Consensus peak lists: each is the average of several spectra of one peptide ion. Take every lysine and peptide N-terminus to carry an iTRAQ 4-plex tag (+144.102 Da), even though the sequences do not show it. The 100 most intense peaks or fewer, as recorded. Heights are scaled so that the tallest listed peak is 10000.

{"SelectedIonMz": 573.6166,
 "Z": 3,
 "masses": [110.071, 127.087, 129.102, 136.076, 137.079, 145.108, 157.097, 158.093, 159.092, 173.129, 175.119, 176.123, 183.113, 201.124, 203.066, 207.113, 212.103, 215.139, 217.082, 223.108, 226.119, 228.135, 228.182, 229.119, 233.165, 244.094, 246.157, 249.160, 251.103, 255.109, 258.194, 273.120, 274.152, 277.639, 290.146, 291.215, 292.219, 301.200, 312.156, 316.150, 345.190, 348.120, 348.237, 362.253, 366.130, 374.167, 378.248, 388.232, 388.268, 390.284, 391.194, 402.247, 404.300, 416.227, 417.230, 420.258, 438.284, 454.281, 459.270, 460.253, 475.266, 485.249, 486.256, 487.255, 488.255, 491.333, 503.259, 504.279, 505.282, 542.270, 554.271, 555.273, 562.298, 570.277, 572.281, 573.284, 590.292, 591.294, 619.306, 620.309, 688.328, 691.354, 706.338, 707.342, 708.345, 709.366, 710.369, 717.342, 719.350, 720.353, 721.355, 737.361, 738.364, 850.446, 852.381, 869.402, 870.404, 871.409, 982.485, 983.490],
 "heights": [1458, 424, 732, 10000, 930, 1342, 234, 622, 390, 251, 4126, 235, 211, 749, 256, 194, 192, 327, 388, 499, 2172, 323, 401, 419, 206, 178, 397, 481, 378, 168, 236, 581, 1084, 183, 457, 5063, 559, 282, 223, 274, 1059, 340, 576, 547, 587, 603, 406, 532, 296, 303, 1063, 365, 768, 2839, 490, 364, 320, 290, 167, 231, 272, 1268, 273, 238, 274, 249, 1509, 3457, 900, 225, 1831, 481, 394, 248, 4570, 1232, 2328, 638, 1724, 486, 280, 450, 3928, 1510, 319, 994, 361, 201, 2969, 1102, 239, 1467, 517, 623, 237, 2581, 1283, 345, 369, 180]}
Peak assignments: 175.119 = y_1 | 290.146 = y_2 | 391.194 = y_3 | 504.279 = y_4 | 619.306 = y_5 | 706.338 = y_6 | 869.402 = y_7 | 982.485 = y_8 | 274.152 = b_1 | 345.190 = b_2 | 416.227 = b_3 | 503.259 = b_4 | 590.292 = b_5 | 737.361 = b_6 | 850.446 = b_7 | 158.093 = y_1-NH3 | 273.120 = y_2-NH3 | 374.167 = y_3-NH3 | 688.328 = y_6-H2O | 852.381 = y_7-NH3 | 485.249 = b_4-H2O | 719.350 = b_6-H2O | 246.157 = a_1 | 388.232 = a_3 | 475.266 = a_4 | 562.298 = a_5 | 709.366 = a_6 | 201.124 = internal DL-CO | 203.066 = internal SD | 215.139 = internal LT | 217.082 = internal TD | 223.108 = internal YS-CO | 229.119 = internal DL | 251.103 = internal YS | 316.150 = internal SDL | 348.120 = internal YSD-H2O | 366.130 = internal YSD | 136.076 = imm. Y | 145.108 = intact tag | 137.079 = imm. Y M+1 | 176.123 = y_1 M+1 | 417.230 = b_3 M+1 | 486.256 = b_4-H2O M+1 | 505.282 = y_4 M+1 | 591.294 = b_5 M+1 | 620.309 = y_5 M+1 | 707.342 = y_6 M+1 | 708.345 = y_6 M+2 | 710.369 = a_6 M+1 | 720.353 = b_6-H2O M+1 | 721.355 = b_6-H2O M+2 | 738.364 = b_6 M+1 | 870.404 = y_7 M+1 | 871.409 = y_7 M+2 | 983.490 = y_8 M+1
Best match: EAASSFLYSDLTDR
Reliability: 0.99
Alternative assignments: none in contention
Mods: only the fixed ones
Formula: C72[13C]3H115N18[15N]O27
Calculated monoisotopic mass: 1717.8281 Da
Intensity explained: 68%
Organism: Plasmodium falciparum
Residues the ladder does not order: none

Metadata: Biological source: Plasmodium falciparum. Fragmentation technique: HCD.